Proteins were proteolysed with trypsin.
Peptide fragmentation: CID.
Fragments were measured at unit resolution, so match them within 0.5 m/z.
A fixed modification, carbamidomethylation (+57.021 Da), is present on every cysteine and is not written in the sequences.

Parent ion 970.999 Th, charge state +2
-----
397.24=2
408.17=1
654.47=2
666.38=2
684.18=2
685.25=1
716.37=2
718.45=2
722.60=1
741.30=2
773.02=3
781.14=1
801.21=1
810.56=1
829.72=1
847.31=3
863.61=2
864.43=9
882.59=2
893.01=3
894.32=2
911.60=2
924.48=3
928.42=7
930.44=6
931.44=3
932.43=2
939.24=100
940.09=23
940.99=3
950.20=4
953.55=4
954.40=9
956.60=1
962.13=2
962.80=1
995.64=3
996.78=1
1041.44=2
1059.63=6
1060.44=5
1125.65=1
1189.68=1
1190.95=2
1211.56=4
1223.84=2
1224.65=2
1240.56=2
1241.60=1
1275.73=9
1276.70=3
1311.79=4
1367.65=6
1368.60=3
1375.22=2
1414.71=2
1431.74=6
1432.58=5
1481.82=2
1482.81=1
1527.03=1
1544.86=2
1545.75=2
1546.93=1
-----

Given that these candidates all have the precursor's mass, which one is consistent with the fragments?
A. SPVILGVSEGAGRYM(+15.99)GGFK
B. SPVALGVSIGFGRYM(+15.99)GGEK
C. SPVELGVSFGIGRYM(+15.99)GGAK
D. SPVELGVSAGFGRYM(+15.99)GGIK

It's A: SPVILGVSEGAGRYM(+15.99)GGFK. Counting the matched b and y ions gives 15 for A, 3 for B, 1 for C and 2 for D.

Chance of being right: 99%
Marked peaks: y10 1059.63 | y12 1275.73 | y14 1431.74 | y14²⁺ 716.37 | y15 1544.86 | y15²⁺ 773.02 | b7 666.38 | b10 939.24 | b13 1223.84 | b9-H2O 864.43 | parent-H2O²⁺ 962.13 | b10 iso1 940.09 | y10 iso1 1060.44 | b13 iso1 1224.65 | y12 iso1 1276.70 | y14 iso1 1432.58 | y15 iso1 1545.75